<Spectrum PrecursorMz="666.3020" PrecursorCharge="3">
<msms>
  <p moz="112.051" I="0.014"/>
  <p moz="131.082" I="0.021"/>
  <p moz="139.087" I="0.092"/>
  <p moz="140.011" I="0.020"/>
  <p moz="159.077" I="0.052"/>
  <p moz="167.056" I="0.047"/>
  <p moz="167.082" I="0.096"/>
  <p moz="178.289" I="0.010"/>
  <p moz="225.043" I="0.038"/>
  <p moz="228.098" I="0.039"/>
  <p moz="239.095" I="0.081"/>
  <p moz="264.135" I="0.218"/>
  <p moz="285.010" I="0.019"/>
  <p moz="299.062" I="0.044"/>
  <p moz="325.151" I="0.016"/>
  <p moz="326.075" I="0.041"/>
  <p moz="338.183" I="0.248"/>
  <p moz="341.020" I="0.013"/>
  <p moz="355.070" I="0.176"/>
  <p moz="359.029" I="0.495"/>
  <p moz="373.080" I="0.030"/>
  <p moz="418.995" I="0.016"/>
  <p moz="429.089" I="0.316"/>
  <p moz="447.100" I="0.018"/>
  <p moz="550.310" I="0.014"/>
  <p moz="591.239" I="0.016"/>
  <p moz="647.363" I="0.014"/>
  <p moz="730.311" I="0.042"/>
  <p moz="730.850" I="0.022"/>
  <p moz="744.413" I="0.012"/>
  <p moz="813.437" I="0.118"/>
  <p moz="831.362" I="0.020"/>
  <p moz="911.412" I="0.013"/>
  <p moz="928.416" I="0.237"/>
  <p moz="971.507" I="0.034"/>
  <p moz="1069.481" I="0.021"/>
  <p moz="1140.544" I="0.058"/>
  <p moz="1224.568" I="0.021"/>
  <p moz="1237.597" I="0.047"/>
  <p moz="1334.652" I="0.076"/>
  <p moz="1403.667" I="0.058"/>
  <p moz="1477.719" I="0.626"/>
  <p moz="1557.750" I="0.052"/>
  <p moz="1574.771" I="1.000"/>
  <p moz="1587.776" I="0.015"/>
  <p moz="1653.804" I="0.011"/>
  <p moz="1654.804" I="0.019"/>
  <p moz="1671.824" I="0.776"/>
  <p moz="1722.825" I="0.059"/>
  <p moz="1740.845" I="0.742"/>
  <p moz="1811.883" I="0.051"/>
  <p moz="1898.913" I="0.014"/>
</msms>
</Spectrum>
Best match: SAS(+79.97)PPPRPAQPTNYDYR
Probability: 0.95
PTMs: phosphorylation on S3
Intensity explained: 65%
Protein: Tight junction protein ZO-1-like (A0A913X555)
Protein positions: 1506-1522
Observed mass: 1995.884 Da
Peaks accounted for:
  131.082 a2
  159.077 b2
  228.098 b3-H3PO4
  325.151 b4-H3PO4
  326.075 b3
  338.183 y2
  550.310 int. PRPAQ
  591.239 int. PTNYD
  647.363 int. PPRPAQ
  730.311 y5
  730.850 y12-NH3 2+
  831.362 y6
  928.416 y7
  971.507 b10-H3PO4
  1069.481 b10
  1224.568 y10
  1477.719 y12
  1557.750 y13-NH3
  1574.771 y13
  1653.804 y14-H2O
  1654.804 y14-NH3
  1671.824 y14
  1740.845 y15-H3PO4
  1811.883 y16-H3PO4

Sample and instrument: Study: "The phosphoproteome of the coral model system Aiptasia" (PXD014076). The sample analysed here came from Exaiptasia diaphana. Recorded for this sample: material: whole anemones; extract: TiO2 phosphopeptide enrichment after high pH fractionation. Digestion was done with trypsin. Processing: isotope clusters collapsed and converted to charge 1; other peaks left as measured.